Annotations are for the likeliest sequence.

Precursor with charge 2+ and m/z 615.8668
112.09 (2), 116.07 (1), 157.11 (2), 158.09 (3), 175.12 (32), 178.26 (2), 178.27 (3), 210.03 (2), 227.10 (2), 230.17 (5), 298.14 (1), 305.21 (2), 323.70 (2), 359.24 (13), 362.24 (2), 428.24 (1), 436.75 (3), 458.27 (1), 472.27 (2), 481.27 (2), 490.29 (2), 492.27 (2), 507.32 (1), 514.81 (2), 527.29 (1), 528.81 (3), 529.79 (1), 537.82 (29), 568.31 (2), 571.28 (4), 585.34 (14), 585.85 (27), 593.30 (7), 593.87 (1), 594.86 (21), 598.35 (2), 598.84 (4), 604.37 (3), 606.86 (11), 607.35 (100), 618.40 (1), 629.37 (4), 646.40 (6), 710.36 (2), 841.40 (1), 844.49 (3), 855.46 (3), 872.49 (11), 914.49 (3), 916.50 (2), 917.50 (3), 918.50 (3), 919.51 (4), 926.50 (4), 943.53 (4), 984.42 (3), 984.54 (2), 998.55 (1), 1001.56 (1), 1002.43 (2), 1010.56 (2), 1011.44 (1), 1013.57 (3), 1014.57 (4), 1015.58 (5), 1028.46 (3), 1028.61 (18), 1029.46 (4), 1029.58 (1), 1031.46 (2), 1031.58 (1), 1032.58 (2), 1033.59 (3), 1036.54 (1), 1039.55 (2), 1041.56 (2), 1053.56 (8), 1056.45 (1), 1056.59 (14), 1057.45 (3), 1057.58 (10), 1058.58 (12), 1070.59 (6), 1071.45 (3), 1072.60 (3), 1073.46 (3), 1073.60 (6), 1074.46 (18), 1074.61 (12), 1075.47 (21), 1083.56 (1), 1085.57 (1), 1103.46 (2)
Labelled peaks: Imm-R-NH3 = 112.09 | y1-H2O = 157.11 | y1-NH3 = 158.09 | y1 = 175.12 | int PE = 227.10 | int PEA = 298.14 | tag ion = 305.21 | y3 = 359.24 | b1 = 362.24 | b5-NH3²⁺ = 428.24 | b5²⁺ = 436.75 | b6²⁺ = 472.27 | b2 = 490.29 | b7²⁺ = 528.81 | y5-NH3 = 568.31 | y5 = 585.34 | precursor-H2O²⁺ = 606.86 | precursor-NH3²⁺ = 607.35 | a3 = 618.40 | b3-NH3 = 629.37 | b3 = 646.40 | a5 = 844.49 | b5-NH3 = 855.46 | b5 = 872.49 | b6-NH3 = 926.50 | b6 = 943.53
Putative peptide: (+304.21)-GQRPEAIR, probability 0.98
Cleavages seen: 6 of 7
From protein: EH domain-containing protein 2 (Ehd2, Q8BH64)
Location: 12-19
Observed mass: 1229.719 Da
Residues whose order the peaks leave open: P4-E5

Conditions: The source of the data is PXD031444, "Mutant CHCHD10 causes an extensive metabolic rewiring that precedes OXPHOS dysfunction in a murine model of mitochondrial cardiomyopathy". The sample was taken from Mus musculus. The digestion used trypsin. For these measurements the instrument was Orbitrap Fusion Lumos and fragmentation was done by HCD.